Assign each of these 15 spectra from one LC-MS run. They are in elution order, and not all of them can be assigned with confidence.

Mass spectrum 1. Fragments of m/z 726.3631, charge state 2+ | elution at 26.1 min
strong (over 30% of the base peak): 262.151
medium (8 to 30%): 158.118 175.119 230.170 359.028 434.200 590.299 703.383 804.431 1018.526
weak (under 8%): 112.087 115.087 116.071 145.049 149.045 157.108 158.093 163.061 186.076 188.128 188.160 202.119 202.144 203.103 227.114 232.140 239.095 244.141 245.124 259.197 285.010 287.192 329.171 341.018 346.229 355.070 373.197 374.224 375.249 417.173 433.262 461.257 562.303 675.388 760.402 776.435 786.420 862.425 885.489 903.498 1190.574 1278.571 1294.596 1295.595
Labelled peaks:
immonium R-NH3: 112.09
y1-H2O: 157.11
y1-NH3: 158.09
y1: 175.12
tag ion: 230.17
y2-H2O: 244.14
y2-NH3: 245.12
a1: 259.20
y2: 262.15
b1: 287.19
a2: 346.23
b2: 374.22
y4-NH3: 417.17
a3: 433.26
y4: 434.20
b3: 461.26
a4: 562.30
b4: 590.30
a5: 675.39
b5: 703.38
a6: 776.44
b6-H2O: 786.42
b6: 804.43
y8: 862.43
b7-H2O: 885.49
b7: 903.50
b8: 1018.53
b10: 1190.57
Top candidate: [TMT6plex]-GSSELTVDGDSR
Confidence: confident
Modifications: a TMT 6/10/11-plex tag on the N-terminus
Protein's organism: Mus musculus

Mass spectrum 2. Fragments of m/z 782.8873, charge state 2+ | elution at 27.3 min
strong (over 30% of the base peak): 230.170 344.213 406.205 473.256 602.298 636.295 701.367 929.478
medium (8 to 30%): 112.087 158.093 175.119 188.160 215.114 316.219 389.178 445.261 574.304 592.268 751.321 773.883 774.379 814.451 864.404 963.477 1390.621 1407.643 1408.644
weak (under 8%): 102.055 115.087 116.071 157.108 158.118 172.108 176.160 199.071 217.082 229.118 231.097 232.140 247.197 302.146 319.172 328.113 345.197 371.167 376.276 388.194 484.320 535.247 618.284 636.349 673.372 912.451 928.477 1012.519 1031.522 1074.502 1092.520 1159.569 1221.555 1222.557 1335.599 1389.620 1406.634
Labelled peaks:
immonium E: 102.06
immonium R-NH3: 112.09
y1-H2O: 157.11
y1-NH3: 158.09
y1: 175.12
int. DT-H2O: 199.07
y2-NH3: 215.11
int. DT: 217.08
int. EV: 229.12
tag ion: 230.17
int. TE: 231.10
y2: 232.14
y3-NH3: 302.15
a1: 316.22
y3: 319.17
b1: 344.21
y4-H2O: 388.19
y4-NH3: 389.18
y4: 406.21
a2: 445.26
b2: 473.26
y5: 535.25
a3: 574.30
b3: 602.30
y6-H2O: 618.28
y6: 636.30
a4: 673.37
b4: 701.37
y7: 751.32
precursor-H2O++: 773.88
precursor-NH3++: 774.38
b5: 814.45
y8: 864.40
b6-NH3: 912.45
b6: 929.48
y9: 963.48
b7-H2O: 1012.52
y10-H2O: 1074.50
y10: 1092.52
b8: 1159.57
y11: 1221.56
Top candidate: [TMT6plex]-NEEVLDTESSGR
Confidence: confident
Modifications: a TMT 6/10/11-plex tag on the N-terminus
Protein's organism: Mus musculus

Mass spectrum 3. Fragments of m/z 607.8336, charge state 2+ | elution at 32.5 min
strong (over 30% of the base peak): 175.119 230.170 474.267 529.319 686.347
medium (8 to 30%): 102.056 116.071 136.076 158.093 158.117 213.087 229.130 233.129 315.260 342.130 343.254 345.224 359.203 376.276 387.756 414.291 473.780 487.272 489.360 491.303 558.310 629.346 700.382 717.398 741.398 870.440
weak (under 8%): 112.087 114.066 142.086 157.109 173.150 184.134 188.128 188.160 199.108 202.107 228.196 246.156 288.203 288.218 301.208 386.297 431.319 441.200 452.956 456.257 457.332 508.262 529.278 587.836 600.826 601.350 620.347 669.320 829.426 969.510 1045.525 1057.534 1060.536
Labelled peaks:
immonium E: 102.06
immonium R-NH3: 112.09
y1-H2O: 157.11
y1-NH3: 158.09
y1: 175.12
int. DP: 213.09
y2-NH3: 229.13
tag ion: 230.17
y2: 246.16
a1: 315.26
int. PDE: 342.13
b1: 343.25
y3: 345.22
a2: 386.30
b2: 414.29
int. PDEV: 441.20
y4-H2O: 456.26
y4: 474.27
b3: 529.32
y6-NH3: 669.32
y6: 686.35
b5: 741.40
b6: 870.44
b7: 969.51
Top candidate: [TMT6plex]-LADPDEVAR
Confidence: confident
Modifications: a TMT 6/10/11-plex tag on the N-terminus
Protein's organism: Mus musculus

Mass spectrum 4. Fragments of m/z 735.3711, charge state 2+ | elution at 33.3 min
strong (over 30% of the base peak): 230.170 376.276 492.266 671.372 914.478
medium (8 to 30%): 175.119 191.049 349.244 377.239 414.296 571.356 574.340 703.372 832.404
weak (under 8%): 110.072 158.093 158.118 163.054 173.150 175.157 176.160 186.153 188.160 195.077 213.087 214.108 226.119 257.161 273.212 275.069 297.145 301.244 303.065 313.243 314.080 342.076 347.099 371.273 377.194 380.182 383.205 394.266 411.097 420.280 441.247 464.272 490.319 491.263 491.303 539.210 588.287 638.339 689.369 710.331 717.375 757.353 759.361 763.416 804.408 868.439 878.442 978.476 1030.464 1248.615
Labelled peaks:
tag ion: 230.17
a1: 349.24
y1: 376.28
b1: 377.24
a2: 464.27
y2: 491.30
b2: 492.27
y3-CH4SO: 574.34
y3: 638.34
y4-CH4SO: 689.37
precursor-CH4SO++: 703.37
b4: 717.38
a5: 804.41
b5: 832.40
y6-CH4SO: 914.48
y6: 978.48
b7-CH4SO: 1030.46
Top candidate: [TMT6plex]-FDPQDM[Oxidation]DK[TMT6plex]
Confidence: confident
Modifications: a TMT 6/10/11-plex tag on the N-terminus, oxidation on M6 and a TMT 6/10/11-plex tag on K8
Protein's organism: Mus musculus

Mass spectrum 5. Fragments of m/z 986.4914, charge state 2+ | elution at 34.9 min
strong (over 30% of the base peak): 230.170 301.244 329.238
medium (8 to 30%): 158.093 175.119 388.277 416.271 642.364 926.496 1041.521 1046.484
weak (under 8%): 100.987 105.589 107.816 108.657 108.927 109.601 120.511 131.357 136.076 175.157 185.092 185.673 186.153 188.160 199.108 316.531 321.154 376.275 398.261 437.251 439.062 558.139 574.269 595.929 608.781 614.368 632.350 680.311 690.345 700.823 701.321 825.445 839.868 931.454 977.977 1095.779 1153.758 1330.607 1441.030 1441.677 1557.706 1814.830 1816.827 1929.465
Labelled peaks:
immonium Y: 136.08
y1-NH3: 158.09
y1: 175.12
int. SP: 185.09
tag ion: 230.17
a1: 301.24
y2-NH3: 321.15
b1: 329.24
a2: 388.28
b2-H2O: 398.26
b2: 416.27
y3: 437.25
a4: 614.37
b4: 642.36
y7: 825.45
y8: 926.50
b7: 931.45
precursor-NH3++: 977.98
y9: 1041.52
b8: 1046.48
y12: 1330.61
Top candidate: [TMT6plex]-VSPESSDDTSTTVVYR
Confidence: confident
Modifications: a TMT 6/10/11-plex tag on the N-terminus
Protein's organism: Mus musculus

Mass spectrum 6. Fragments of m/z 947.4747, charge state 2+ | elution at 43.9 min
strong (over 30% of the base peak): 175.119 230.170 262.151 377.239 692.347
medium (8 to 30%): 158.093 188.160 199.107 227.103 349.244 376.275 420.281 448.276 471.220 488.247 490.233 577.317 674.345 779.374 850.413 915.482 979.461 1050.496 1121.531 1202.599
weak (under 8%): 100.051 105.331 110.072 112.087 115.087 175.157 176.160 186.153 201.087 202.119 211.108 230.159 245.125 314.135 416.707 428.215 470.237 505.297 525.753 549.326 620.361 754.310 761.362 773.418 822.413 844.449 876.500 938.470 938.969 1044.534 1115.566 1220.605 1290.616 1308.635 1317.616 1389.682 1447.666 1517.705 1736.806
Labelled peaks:
immonium R-NH3: 112.09
y1-NH3: 158.09
y1: 175.12
int. PE-CO: 199.11
int. AE: 201.09
int. PE: 227.10
tag ion: 230.17
y2-NH3: 245.13
y2: 262.15
int. PES: 314.14
a1: 349.24
b1: 377.24
a2: 420.28
b2: 448.28
y4-H2O: 470.24
y4-NH3: 471.22
y4: 488.25
a3: 549.33
b3: 577.32
y6: 674.35
b4: 692.35
b5-H2O: 761.36
y7: 773.42
b5: 779.37
y8: 844.45
b6: 850.41
y9: 915.48
precursor-H2O++: 938.47
precursor-NH3++: 938.97
b7: 979.46
y10: 1044.53
b8: 1050.50
y11: 1115.57
b9: 1121.53
y12: 1202.60
b10: 1220.61
y13: 1317.62
y15: 1517.71
Top candidate: [TMT6plex]-FAEDSAEAAVSVPESR
Confidence: confident
Modifications: a TMT 6/10/11-plex tag on the N-terminus

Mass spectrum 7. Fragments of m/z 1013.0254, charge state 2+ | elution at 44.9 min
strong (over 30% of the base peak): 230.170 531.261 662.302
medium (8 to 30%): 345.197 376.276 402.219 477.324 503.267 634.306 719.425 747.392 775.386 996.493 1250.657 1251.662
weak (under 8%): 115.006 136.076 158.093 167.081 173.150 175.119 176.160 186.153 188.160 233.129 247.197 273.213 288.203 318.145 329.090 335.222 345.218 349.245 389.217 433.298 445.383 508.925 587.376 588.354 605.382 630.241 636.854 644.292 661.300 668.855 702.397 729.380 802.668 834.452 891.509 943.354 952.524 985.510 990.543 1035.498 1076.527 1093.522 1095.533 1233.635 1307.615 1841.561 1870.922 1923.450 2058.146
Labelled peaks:
immonium Y: 136.08
tag ion: 230.17
int. PYG: 318.15
b1: 345.20
y1: 376.28
b2: 402.22
y2: 477.32
a3: 503.27
b3: 531.26
y3-H2O: 587.38
y3-NH3: 588.35
y3: 605.38
a4: 634.31
b4-H2O: 644.29
b4: 662.30
y4-NH3: 702.40
y4: 719.43
a5: 747.39
b5: 775.39
y5: 834.45
y7: 990.54
b7: 1035.50
y9-NH3: 1233.64
y9: 1250.66
y9 13C: 1251.66
Top candidate: [TMT6plex]-DGEMIPYGVDNQTK[TMT6plex]
Confidence: confident
Modifications: a TMT 6/10/11-plex tag on the N-terminus and a TMT 6/10/11-plex tag on K14
Protein's organism: Mus musculus

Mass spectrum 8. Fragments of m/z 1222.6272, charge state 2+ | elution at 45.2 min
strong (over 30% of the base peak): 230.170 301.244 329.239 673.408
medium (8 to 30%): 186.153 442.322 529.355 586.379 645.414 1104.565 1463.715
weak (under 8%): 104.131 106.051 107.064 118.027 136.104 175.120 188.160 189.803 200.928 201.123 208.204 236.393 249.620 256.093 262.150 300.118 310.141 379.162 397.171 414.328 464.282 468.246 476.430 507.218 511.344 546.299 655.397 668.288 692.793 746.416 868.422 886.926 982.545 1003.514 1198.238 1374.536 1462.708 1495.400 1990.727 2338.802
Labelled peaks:
y1: 175.12
int. IS: 201.12
tag ion: 230.17
y2: 262.15
int. PDS: 300.12
a1: 301.24
int. PPD: 310.14
b1: 329.24
int. SPPD: 397.17
a2: 414.33
b2: 442.32
b3-H2O: 511.34
b3: 529.36
y5: 546.30
b4: 586.38
a5: 645.41
b5-H2O: 655.40
b5: 673.41
y7: 746.42
b8: 982.55
y10: 1003.51
y11: 1104.57
y15: 1462.71
Top candidate: [TMT6plex]-VISGSPPDSVGDTGAEVTANVSR
Confidence: confident
Modifications: a TMT 6/10/11-plex tag on the N-terminus
Protein's organism: Mus musculus

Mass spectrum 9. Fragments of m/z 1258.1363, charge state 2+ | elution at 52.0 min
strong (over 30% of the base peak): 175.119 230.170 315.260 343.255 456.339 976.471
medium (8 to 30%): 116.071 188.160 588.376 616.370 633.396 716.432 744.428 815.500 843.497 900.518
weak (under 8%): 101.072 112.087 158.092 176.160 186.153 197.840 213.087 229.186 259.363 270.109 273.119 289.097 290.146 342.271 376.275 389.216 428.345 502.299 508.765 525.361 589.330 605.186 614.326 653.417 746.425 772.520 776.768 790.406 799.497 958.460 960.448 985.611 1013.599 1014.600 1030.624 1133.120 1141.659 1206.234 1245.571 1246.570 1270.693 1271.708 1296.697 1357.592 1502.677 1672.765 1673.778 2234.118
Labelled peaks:
immonium Q: 101.07
immonium R-NH3: 112.09
y1-NH3: 158.09
y1: 175.12
int. PD: 213.09
tag ion: 230.17
int. GPD: 270.11
y2-NH3: 273.12
int. C[Carbamidomethyl]Q: 289.10
y2: 290.15
a1: 315.26
b1: 343.26
y3: 389.22
a2: 428.35
b2: 456.34
y4: 502.30
a3: 588.38
y5: 589.33
b3: 616.37
a4: 716.43
b4: 744.43
y7: 790.41
a5: 815.50
b5: 843.50
b6: 900.52
y9-H2O: 958.46
y9: 976.47
a7: 985.61
b7: 1013.60
b7 13C: 1014.60
b8: 1141.66
y12: 1245.57
y12 13C: 1246.57
b9: 1270.69
y13-NH3: 1357.59
y14: 1502.68
y16: 1672.77
y16 13C: 1673.78
Top candidate: [TMT6plex]-ILC[Carbamidomethyl]QVGLQEGPDGENSSLVDR
Confidence: confident
Modifications: a TMT 6/10/11-plex tag on the N-terminus and carbamidomethylation on C3
Protein's organism: Mus musculus

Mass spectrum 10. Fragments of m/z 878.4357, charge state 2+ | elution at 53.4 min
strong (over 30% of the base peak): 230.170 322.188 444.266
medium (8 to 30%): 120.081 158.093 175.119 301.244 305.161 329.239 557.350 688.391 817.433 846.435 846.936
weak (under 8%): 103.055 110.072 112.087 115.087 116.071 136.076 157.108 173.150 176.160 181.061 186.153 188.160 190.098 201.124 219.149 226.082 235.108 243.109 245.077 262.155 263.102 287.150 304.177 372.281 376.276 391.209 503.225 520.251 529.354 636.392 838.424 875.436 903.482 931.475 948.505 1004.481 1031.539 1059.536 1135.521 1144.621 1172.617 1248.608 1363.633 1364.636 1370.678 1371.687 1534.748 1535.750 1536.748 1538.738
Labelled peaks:
immonium R-NH3: 112.09
immonium F: 120.08
y1-H2O: 157.11
y1-NH3: 158.09
y1: 175.12
tag ion: 230.17
int. DF-CO: 235.11
int. NQ: 243.11
int. DF: 263.10
a1: 301.24
y2-H2O: 304.18
y2-NH3: 305.16
y2: 322.19
b1: 329.24
b2: 444.27
int. NQIM[Oxidation]: 503.23
y4-CH4SO: 520.25
a3: 529.35
b3: 557.35
b4: 688.39
b5: 817.43
precursor-CH4SO++: 846.44
precursor-CH4SO++ 13C: 846.94
y7-CH4SO: 875.44
a6: 903.48
b6: 931.48
y8-CH4SO: 1004.48
a7: 1031.54
b7: 1059.54
y9-CH4SO: 1135.52
a8: 1144.62
b8: 1172.62
y10-CH4SO: 1248.61
y11-CH4SO: 1363.63
y11-CH4SO 13C: 1364.64
b10-CH4SO: 1370.68
b10-CH4SO 13C: 1371.69
Top candidate: [TMT6plex]-VDIMENQIM[Oxidation]DFR
Confidence: confident
Modifications: a TMT 6/10/11-plex tag on the N-terminus and oxidation on M9
Protein's organism: Mus musculus

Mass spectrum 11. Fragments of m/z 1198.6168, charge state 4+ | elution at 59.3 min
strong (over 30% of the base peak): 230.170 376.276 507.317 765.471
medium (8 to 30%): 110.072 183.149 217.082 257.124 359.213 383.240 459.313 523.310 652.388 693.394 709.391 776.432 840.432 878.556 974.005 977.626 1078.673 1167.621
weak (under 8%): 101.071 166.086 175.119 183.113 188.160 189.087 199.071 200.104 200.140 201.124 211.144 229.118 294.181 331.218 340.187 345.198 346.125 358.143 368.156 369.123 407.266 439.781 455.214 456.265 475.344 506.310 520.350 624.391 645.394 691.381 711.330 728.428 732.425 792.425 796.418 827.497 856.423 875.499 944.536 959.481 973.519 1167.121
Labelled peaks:
immonium Q: 101.07
int. VT-H2O: 183.11
int. PL-CO: 183.15
int. SE-CO: 189.09
int. SE-H2O: 199.07
int. AQ: 200.10
int. VT: 201.12
int. PL: 211.14
int. SE: 217.08
int. VE: 229.12
tag ion: 230.17
int. QQ: 257.12
int. PPV: 294.18
a1: 331.22
int. PLE: 340.19
int. SEE: 346.13
b1: 359.21
y1: 376.28
int. PPVL: 407.27
int. PLED: 455.21
b2: 456.27
y2: 507.32
int. PPVLI: 520.35
a4: 624.39
b4: 652.39
y3: 693.39
int. PLEDQQ: 711.33
b5: 765.47
y4-CH4SO: 776.43
y4: 840.43
y5-CH4SO: 875.50
b6: 878.56
b7: 977.63
b8: 1078.67
Top candidate: [TMT6plex]-EPPVLIVTPLEDQQVFVGDRVEM[Oxidation]SVEVSEEGAQVM[Oxidation]WMK[TMT6plex]
Confidence: possible
Other contenders: [TMT6plex]-EPPVLIVTPLEDQQVFVGDRVEM[Oxidation]SVEVSEEGAQVMWM[Oxidation]K[TMT6plex], unlikely; [TMT6plex]-EPPVLIVTPLEDQQVFVGDRVEMSVEVSEEGAQVM[Oxidation]WM[Oxidation]K[TMT6plex], unlikely
Positional isomers that this scan does not fully resolve.
Protein's organism: Mus musculus

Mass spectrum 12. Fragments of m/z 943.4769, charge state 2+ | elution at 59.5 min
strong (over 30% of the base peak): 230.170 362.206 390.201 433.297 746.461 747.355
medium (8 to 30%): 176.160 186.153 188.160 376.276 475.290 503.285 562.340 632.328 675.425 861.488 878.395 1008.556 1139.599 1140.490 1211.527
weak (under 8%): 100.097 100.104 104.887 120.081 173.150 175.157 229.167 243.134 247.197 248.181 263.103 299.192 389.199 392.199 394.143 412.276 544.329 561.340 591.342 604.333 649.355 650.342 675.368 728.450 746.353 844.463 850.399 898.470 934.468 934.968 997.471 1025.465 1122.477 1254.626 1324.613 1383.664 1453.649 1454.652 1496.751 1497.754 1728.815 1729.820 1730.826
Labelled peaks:
immonium F: 120.08
tag ion: 230.17
int. LE: 243.13
int. FD: 263.10
a1: 362.21
y1: 376.28
b1: 390.20
int. DMF: 394.14
y2: 433.30
a2: 475.29
b2: 503.29
y3-H2O: 544.33
y3: 562.34
a3: 604.33
b3: 632.33
y4: 675.43
y5-H2O: 728.45
y5: 746.46
b4: 747.36
y6-NH3: 844.46
a5: 850.40
y6: 861.49
b5: 878.40
precursor-H2O++: 934.47
precursor-NH3++: 934.97
a6: 997.47
y7: 1008.56
b6: 1025.47
b7-H2O: 1122.48
y8: 1139.60
b7: 1140.49
b8: 1211.53
y9: 1254.63
b9: 1324.61
y10: 1383.66
b10: 1453.65
b10 13C: 1454.65
y11: 1496.75
y11 13C: 1497.75
Top candidate: [TMT6plex]-C[Carbamidomethyl]LEDMFDALEGK[TMT6plex]
Confidence: confident
Modifications: a TMT 6/10/11-plex tag on the N-terminus, carbamidomethylation on C1 and a TMT 6/10/11-plex tag on K12
Protein's organism: Mus musculus

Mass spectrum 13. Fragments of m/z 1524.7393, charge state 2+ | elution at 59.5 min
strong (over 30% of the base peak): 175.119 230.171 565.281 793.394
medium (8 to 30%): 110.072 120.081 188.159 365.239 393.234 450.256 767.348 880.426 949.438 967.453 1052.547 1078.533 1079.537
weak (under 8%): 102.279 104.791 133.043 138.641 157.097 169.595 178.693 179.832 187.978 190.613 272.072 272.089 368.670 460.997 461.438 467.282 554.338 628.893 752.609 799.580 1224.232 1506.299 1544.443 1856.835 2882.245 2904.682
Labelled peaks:
immonium F: 120.08
immonium C(cam): 133.04
y1: 175.12
tag ion: 230.17
a1: 365.24
b1: 393.23
b2: 450.26
b3: 565.28
y6: 767.35
b5: 793.39
b6: 880.43
b7-H2O: 949.44
b7: 967.45
y9: 1078.53
y9 13C: 1079.54
Top candidate: [TMT6plex]-YGDLDSSLISFGPC[Carbamidomethyl]QTPTLGFC[Carbamidomethyl]VER
Confidence: probable
Modifications: a TMT 6/10/11-plex tag on the N-terminus, carbamidomethylation on C14 and carbamidomethylation on C22
Protein's organism: Mus musculus

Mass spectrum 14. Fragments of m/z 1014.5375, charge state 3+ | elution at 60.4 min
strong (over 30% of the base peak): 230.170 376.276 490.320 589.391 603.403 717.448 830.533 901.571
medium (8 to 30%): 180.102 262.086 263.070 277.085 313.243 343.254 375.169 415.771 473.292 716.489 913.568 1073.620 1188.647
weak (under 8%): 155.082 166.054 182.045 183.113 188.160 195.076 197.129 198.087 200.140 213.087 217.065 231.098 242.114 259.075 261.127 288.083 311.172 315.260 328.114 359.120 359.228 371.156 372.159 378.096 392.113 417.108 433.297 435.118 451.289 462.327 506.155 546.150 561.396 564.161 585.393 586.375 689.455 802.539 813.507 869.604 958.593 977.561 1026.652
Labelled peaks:
int. TE-H2O: 213.09
tag ion: 230.17
int. TE: 231.10
int. M[Oxidation]E-H2O: 259.08
int. LM[Oxidation]: 261.13
int. M[Oxidation]N: 262.09
int. DM[Oxidation]: 263.07
int. M[Oxidation]E: 277.09
int. GDD: 288.08
a1: 315.26
b1: 343.25
int. AGDD: 359.12
int. LM[Oxidation]N: 375.17
y1: 376.28
int. DDM[Oxidation]: 378.10
int. DM[Oxidation]E: 392.11
y5++: 415.77
int. GDDM[Oxidation]: 435.12
a2: 462.33
y2-NH3: 473.29
b2: 490.32
a3: 561.40
y3-H2O: 585.39
y3-NH3: 586.38
b3: 589.39
y3: 603.40
a4: 689.46
y4: 716.49
b4: 717.45
a5: 802.54
b5-NH3: 813.51
b5: 830.53
b6: 901.57
y6-CH4SO: 913.57
b7: 958.59
y6: 977.56
y7-CH4SO: 1026.65
b8: 1073.62
b9: 1188.65
Top candidate: [TMT6plex]-LFVQLAGDDM[Oxidation]EVSATELM[Oxidation]NILNK[TMT6plex]
Confidence: confident
Modifications: a TMT 6/10/11-plex tag on the N-terminus, oxidation on M10, oxidation on M18 and a TMT 6/10/11-plex tag on K23
Protein's organism: Mus musculus

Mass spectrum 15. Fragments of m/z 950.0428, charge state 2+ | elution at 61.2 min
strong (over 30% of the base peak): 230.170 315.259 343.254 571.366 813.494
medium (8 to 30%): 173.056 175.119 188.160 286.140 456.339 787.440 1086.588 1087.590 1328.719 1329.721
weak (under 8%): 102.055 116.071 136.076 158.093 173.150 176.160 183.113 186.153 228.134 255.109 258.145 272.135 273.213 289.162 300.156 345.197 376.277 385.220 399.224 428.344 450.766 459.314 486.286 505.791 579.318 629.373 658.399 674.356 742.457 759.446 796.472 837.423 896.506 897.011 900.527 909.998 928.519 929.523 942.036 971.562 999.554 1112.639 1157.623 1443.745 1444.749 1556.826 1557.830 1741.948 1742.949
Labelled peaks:
immonium E: 102.06
y1-NH3: 158.09
y1: 175.12
int. LN: 228.13
tag ion: 230.17
y2-NH3: 272.14
y2: 289.16
int. LAD: 300.16
a1: 315.26
b1: 343.25
y3-NH3: 385.22
a2: 428.34
b2: 456.34
b3: 571.37
y6: 629.37
b4: 658.40
y7: 742.46
a5: 759.45
b5: 787.44
y8-NH3: 796.47
y8: 813.49
b6: 900.53
y9: 928.52
y9 13C: 929.52
b7: 971.56
y10: 999.55
b8: 1086.59
b8 13C: 1087.59
y11: 1112.64
b9: 1157.62
y13: 1328.72
y13 13C: 1329.72
y14: 1443.75
y14 13C: 1444.75
y15: 1556.83
y15 13C: 1557.83
Top candidate: [TMT6plex]-LLDSELADALGGLLNR
Confidence: confident
Modifications: a TMT 6/10/11-plex tag on the N-terminus
Protein's organism: Mus musculus

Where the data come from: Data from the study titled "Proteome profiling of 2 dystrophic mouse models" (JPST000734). Organism of origin: Mus musculus. Recorded for this sample: strain: C57BL/6 background; material: tibialis anterior muscle; health: mixed: healthy and Duchenne muscular dystrophy models; multiplexed genotypes: wild type, mdx, mdx52 (3 mice each); fraction: IEF fraction 13. Protease: trypsin. MS2 spectra: HCD, acquired on Q Exactive.